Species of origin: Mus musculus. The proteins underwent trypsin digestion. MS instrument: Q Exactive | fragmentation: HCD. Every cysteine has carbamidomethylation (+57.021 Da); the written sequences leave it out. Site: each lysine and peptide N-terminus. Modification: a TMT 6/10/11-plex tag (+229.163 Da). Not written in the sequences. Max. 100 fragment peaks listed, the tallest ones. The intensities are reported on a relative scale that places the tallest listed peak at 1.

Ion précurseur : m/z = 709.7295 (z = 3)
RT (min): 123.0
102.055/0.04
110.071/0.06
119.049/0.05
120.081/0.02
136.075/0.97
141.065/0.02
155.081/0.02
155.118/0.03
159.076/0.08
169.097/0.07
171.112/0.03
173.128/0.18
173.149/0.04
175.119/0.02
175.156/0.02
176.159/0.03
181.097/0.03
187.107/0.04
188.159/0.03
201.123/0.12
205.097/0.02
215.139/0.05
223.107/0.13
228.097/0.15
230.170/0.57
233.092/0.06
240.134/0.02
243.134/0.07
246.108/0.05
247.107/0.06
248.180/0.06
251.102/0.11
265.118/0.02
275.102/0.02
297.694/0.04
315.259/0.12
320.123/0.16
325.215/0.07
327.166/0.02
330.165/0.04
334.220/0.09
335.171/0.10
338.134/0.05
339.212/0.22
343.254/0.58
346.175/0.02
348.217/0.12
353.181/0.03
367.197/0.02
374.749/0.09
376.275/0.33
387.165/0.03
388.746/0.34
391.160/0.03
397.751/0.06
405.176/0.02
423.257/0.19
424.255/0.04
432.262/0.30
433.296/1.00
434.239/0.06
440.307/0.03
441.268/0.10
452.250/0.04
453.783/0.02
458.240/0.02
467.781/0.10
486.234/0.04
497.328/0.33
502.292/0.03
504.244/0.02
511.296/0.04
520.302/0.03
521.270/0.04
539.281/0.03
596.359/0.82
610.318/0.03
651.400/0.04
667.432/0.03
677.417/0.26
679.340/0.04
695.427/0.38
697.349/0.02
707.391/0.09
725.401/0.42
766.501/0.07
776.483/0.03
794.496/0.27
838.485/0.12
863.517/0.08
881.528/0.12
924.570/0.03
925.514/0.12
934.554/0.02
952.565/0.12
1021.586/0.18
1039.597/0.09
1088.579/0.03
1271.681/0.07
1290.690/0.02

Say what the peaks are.
376.28	y1 +K
433.30	y2 +G
596.36	y3 +Y
725.40	y4 +E
838.49	y5 +L
925.51	y6 +S
1088.58	y7 +Y
343.25	b1 +L
440.31	b2 +P
497.33	b3 +G
695.43	b5 +PT
794.50	b6 +V
881.53	b7 +S
952.57	b8 +A
1039.60	b9 +S
707.39	y4-H2O
677.42	b5-H2O
776.48	b6-H2O
863.52	b7-H2O
934.55	b8-H2O
1021.59	b9-H2O
1271.68	b11-H2O
315.26	a1
667.43	a5
766.50	a6
924.57	a8
141.07	SA-H2O internal
155.08	PG internal
159.08	SA internal
169.10	VS-H2O internal
173.13	TV-CO internal
187.11	VS internal
201.12	TV internal
215.14	LE-CO internal
223.11	SY-CO internal
228.10	SAS-H2O internal
233.09	SY-H2O internal
243.13	LE internal
246.11	SAS internal
251.10	SY internal
320.12	SYS-H2O internal
330.17	SLE internal
338.13	SYS internal
353.18	PGPT internal
452.25	PGPTV internal
539.28	PGPTVS internal
102.06	imm E
136.08	imm Y
230.17	tag ion

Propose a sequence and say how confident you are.
LPGPTVSASYSLEYGK
Assignment confidence: secure
Other candidates: n/a

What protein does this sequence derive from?
Adenine phosphoribosyltransferase (Aprt, P08030), residues 92 to 107.

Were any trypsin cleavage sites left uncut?
No missed sites.

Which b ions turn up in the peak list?
b1, b2, b3, b5, b6, b7, b8 and b9.